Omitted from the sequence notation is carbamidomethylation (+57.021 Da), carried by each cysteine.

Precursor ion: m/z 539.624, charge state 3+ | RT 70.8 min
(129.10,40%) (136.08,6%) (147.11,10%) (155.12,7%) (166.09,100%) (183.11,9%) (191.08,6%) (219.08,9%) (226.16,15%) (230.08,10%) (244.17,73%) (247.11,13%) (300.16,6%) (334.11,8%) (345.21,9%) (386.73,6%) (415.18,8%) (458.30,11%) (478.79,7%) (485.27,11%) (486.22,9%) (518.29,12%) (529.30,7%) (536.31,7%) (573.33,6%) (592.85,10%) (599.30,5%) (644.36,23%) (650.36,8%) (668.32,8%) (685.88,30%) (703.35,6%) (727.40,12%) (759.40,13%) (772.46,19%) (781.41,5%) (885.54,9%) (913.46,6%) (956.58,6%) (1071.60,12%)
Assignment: VM[Oxidation]ADIDALKADITPK
Confidence: 99%
Close rivals: none close
Modifications: oxidation on M2; Intensity explained: 71%; Cleavages seen: 14 of 14; Protein: Apolipoprotein A-I (LOC127362115, A0A8P4GDQ8); Location: 106-120; Species: Dicentrarchus labrax
Peak labels:
m/z 147.11: y1
m/z 244.17: y2
m/z 345.21: y3
m/z 458.30: y4
m/z 573.33: y5
m/z 644.36: y6
m/z 772.46: y7
m/z 386.73: y7++
m/z 885.54: y8
m/z 956.58: y9
m/z 478.79: y9++
m/z 1071.60: y10
m/z 536.31: y10++
m/z 592.85: y11++
m/z 650.36: y12++
m/z 685.88: y13++
m/z 759.40: y14++
m/z 247.11: b2
m/z 129.10: y1-H2O
m/z 226.16: y2-H2O
m/z 727.40: y14-CH4SO++
m/z 183.11: b2-CH4SO
m/z 668.32: b7-CH4SO
m/z 781.41: b8-CH4SO
m/z 518.29: prec-CH4SO+++
m/z 191.08: int. M[Oxidation]A-CO
m/z 219.08: int. M[Oxidation]A
m/z 300.16: int. ADI
m/z 334.11: int. M[Oxidation]AD
m/z 415.18: int. ADID

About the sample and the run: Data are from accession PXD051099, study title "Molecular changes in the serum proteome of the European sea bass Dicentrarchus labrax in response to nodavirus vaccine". Sample from Dicentrarchus labrax. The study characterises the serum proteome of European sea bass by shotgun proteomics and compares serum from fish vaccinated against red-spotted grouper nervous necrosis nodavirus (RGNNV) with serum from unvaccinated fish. Sample conditions: material: blood serum. Digestion was done with trypsin. The instrument was Orbitrap Exploris 480.